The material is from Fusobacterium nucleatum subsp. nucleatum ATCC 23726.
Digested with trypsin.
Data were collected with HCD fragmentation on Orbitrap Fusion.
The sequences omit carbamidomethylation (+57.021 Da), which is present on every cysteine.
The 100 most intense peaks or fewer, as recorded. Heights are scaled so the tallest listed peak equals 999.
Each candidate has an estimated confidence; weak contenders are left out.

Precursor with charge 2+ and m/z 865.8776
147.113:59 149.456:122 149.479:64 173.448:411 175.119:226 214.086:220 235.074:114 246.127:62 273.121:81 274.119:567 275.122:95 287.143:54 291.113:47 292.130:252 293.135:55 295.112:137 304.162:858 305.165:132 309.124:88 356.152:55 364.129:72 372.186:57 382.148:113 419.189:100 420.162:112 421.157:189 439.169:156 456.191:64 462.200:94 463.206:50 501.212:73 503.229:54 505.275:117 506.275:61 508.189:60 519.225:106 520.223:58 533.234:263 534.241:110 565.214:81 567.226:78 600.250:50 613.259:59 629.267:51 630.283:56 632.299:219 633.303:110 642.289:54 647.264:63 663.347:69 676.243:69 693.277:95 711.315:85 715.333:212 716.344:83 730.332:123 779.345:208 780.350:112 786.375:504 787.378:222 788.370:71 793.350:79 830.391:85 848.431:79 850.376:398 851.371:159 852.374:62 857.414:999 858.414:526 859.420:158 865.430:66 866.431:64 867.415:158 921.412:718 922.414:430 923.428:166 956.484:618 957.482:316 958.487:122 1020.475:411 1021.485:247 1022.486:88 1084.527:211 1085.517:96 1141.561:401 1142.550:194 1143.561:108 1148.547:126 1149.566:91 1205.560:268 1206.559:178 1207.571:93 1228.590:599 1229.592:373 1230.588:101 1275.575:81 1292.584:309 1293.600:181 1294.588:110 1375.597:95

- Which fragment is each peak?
    175.119 y1 +R
  304.162 y2 +E
  419.189 y3 +D
  533.234 y4 +N
  632.299 y5 +V
  779.345 y6 +M[Oxidation]
  850.376 y7 +A
  921.412 y8 +A
  1020.475 y9 +V
  1148.547 y10 +Q
  1205.560 y11 +G
  1292.584 y12 +S
  292.130 b3 +GSF
  439.169 b4 +M[Oxidation]
  786.375 y7-CH4SO
  857.414 y8-CH4SO
  956.484 y9-CH4SO
  1141.561 y11-CH4SO
  1228.590 y12-CH4SO
  1275.575 y12-NH3
  711.315 y13-H2O++
  274.119 b3-H2O
  421.157 b4-H2O
  462.200 b5-CH4SO
  508.189 b5-H2O
  565.214 b6-H2O
  693.277 b7-H2O
  235.074 internal-M[Oxidation]S
  273.121 internal-SGQ
  295.112 internal-FM[Oxidation]
  372.186 internal-SGQV
  275.122 b3-H2O isotope
  293.135 b3 isotope
  305.165 y2 isotope
  463.206 b5-CH4SO isotope
  534.241 y4 isotope
  633.303 y5 isotope
  780.350 y6 isotope
  787.378 y7-CH4SO isotope
  851.371 y7 isotope
  852.374 y7 2nd isotope
  858.414 y8-CH4SO isotope
  859.420 y8-CH4SO 2nd isotope
  922.414 y8 isotope
  957.482 y9-CH4SO isotope
  958.487 y9-CH4SO 2nd isotope
  1021.485 y9 isotope
  1022.486 y9 2nd isotope
  1206.559 y11 isotope
  1207.571 y11 2nd isotope
  1229.592 y12-CH4SO isotope
  1230.588 y12-CH4SO 2nd isotope

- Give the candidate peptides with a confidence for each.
  GSFM[Oxidation]SGQVAAM[Oxidation]VNDER
Probability: 0.99

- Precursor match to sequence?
  +0.4 ppm, based on a calculated m/z of 865.8773.

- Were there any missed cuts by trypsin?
  No missed sites.